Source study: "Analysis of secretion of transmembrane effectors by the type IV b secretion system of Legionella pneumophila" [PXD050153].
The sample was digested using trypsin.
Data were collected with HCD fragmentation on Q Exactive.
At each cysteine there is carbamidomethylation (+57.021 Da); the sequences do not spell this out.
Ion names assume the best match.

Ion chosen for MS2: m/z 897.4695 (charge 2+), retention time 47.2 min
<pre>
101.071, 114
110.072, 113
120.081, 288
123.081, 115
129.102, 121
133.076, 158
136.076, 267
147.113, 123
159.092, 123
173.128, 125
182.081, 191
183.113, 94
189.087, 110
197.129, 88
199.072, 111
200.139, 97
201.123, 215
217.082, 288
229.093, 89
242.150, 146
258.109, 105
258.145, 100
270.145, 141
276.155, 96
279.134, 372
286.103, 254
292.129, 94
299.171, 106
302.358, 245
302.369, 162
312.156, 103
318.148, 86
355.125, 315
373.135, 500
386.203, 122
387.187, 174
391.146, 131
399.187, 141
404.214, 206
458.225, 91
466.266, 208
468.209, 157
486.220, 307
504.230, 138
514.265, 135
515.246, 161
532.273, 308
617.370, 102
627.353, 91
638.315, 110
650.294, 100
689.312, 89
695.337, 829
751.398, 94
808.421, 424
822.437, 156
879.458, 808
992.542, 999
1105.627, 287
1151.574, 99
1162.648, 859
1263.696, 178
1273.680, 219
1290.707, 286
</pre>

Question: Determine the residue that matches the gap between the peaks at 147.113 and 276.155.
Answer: The separation is 129.042, consistent with glutamate (E) at residue mass 129.043.

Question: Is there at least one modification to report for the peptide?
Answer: None.

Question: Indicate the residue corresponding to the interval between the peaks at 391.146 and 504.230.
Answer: The observed gap, 113.084, agrees with the residue mass of leucine or isoleucine (L/I), 113.084.

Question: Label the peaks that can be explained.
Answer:
* 101.07 = imm(Q)
* 129.10 = y(1)-H2O
* 136.08 = imm(Y)
* 147.11 = y(1)
* 173.13 = internal SL-CO
* 183.11 = internal SL-H2O
* 189.09 = a(2)
* 199.07 = b(2)-H2O
* 201.12 = internal SL
* 217.08 = b(2)
* 242.15 = internal LQ
* 258.11 = internal QE
* 258.15 = y(2)-H2O
* 276.16 = y(2)
* 286.10 = b(3)-H2O
* 292.13 = internal YQ
* 299.17 = internal LQG
* 373.14 = b(4)-H2O
* 386.20 = y(3)-H2O
* 387.19 = y(3)-NH3
* 391.15 = b(4)
* 404.21 = y(3)
* 486.22 = b(5)-H2O
* 504.23 = b(5)
* 514.27 = y(4)-H2O
* 515.25 = y(4)-NH3
* 532.27 = y(4)
* 689.31 = b(7)
* 695.34 = y(5)
* 808.42 = y(6)
* 879.46 = y(7)
* 992.54 = y(8)
* 1105.63 = y(9)
* 1162.65 = y(10)
* 1273.68 = y(11)-NH3
* 1290.71 = y(11)

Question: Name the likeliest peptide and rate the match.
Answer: DTSSLQGLLAIYQQEK (confidence 99%)